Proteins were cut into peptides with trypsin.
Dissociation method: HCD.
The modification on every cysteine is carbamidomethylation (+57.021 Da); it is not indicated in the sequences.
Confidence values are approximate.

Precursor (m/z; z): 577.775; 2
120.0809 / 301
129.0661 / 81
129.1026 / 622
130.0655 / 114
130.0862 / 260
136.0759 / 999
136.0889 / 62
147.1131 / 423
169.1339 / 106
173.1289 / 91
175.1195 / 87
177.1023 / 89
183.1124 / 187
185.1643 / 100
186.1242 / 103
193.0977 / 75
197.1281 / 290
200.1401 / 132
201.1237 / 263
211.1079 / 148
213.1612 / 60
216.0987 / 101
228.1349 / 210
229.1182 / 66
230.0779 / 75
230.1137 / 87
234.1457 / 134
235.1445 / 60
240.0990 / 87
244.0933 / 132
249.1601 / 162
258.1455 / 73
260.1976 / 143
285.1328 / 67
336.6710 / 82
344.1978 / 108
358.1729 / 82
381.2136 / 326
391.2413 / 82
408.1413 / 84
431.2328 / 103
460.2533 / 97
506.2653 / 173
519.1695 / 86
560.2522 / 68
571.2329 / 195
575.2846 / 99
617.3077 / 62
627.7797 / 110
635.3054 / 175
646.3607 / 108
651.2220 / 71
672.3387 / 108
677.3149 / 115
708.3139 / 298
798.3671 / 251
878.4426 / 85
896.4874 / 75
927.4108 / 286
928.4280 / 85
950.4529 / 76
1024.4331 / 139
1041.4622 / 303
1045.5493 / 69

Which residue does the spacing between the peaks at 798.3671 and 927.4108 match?
The gap amounts to 129.0437; the matching residue is glutamate (E) at residue mass 129.0426.

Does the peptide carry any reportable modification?
No, nothing to report.

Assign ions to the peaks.
| m/z | ion |
|---|---|
| 136.0759 | imm. Y |
| 129.1026 | y1-H2O |
| 147.1131 | y1 |
| 1041.4622 | y8 |
| 927.4108 | y7 |
| 130.0862 | y1-NH3 |
| 798.3671 | y6 |
| 228.1349 | b2 |
| 635.3054 | y5 |
| 506.2653 | y4 |
| 211.1079 | b2-NH3 |
| 260.1976 | y2 |
| 1024.4331 | y8-NH3 |
| 200.1401 | a2 |
| 408.1413 | internal-YED |
| 391.2413 | y3 |
| 617.3077 | y5-H2O |

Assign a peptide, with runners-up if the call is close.
INEYEDMIK [almost certain]